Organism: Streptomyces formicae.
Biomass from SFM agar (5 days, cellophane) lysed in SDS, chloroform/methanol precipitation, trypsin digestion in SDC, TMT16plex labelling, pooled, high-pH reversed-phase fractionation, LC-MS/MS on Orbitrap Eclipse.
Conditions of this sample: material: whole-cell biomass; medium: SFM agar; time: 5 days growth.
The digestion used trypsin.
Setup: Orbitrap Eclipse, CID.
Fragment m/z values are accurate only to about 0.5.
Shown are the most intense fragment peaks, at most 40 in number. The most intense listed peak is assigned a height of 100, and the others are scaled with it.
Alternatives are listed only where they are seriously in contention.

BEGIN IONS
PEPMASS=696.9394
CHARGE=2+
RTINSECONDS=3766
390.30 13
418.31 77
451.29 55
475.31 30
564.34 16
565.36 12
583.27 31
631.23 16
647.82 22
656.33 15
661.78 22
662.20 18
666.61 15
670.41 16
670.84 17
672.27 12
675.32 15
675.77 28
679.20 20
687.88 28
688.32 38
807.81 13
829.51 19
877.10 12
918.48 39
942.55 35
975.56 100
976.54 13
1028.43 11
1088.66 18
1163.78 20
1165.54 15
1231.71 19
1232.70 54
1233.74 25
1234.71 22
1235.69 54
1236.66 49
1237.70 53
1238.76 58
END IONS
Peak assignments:
390.30 a1
418.31 b1
451.29 y1
475.31 b2
564.34 y2
688.32 parent-H2O++
829.51 b5
918.48 y5
942.55 b6
975.56 y6
976.54 y6 13C
Proposed sequence: (+304.21)-LGPEQIK(+304.21)
Estimated confidence: 95%
Precursor mass error: +0.6 ppm
Share of listed intensity explained: 38%
Cleavages seen: 4 of 6
Neutral mass: 1391.864 Da